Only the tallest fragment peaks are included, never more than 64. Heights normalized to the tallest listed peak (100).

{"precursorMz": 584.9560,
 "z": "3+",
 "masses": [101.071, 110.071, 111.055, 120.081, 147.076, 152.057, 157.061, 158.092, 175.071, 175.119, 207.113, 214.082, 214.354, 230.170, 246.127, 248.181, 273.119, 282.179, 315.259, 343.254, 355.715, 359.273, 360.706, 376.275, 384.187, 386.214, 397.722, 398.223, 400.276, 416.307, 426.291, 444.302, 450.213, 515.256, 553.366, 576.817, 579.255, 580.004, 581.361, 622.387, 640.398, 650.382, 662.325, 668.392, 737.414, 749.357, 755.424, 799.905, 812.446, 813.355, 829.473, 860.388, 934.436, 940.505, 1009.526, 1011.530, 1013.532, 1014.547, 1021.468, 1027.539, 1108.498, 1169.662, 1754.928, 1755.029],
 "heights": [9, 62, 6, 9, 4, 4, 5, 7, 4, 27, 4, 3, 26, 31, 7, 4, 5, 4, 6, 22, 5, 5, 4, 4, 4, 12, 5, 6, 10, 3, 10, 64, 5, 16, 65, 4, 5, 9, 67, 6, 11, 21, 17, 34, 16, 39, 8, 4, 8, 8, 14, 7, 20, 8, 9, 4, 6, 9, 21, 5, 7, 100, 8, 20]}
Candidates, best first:
- [+229.1629]-ITHSSGQSFEQM[+15.9949]R (confidence 99%)
Chemical formula: C70[13C]4H118N21[15N]O25S | Theoretical neutral mass: 1751.8464 Da | Mass error: -0.1 ppm | Explained intensity: 71% | Bond coverage: 11 of 12 | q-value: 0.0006 | Taxon: Homo sapiens | Order taken from the database: Q11-M12
Peak labels: y1 175.119, y3 450.213, y4 579.255, y6 813.355, b1 343.254, b2 444.302, b3 581.361, b4 668.392, b5 755.424, b6 812.446, b7 940.505, b8 1027.539, y1-NH3 158.092, y3-CH4SO 386.214, y4-CH4SO 515.256, y5-CH4SO 662.325, y6-CH4SO 749.357, y8-CH4SO 934.436, y9-CH4SO 1021.468, y10-CH4SO 1108.498, b2-H2O 426.291, b3-H2O^2 282.179, b4-H2O 650.382, b5-H2O 737.414, b6-H2O^2 397.722, b8-H2O 1009.526, a1 315.259, a2 416.307, a3 553.366, a4 640.398, int(SS-CO) 147.076, int(SS-H2O) 157.061, int(SS) 175.071, int(SGQ) 273.119, imm(Q) 101.071, imm(H) 110.071, imm(F) 120.081, intact tag 230.170

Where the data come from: The sample was taken from Homo sapiens. Sample conditions: material: esophageal biopsy; multiplexed: Barrett's esophagus, paired adjacent normal and non-Barrett's control biopsies. Proteolysis was carried out with trypsin. Acquisition was done on Q Exactive HF-X. Multiply charged fragments may be listed at their singly charged m/z, since the data were charge-deconvoluted.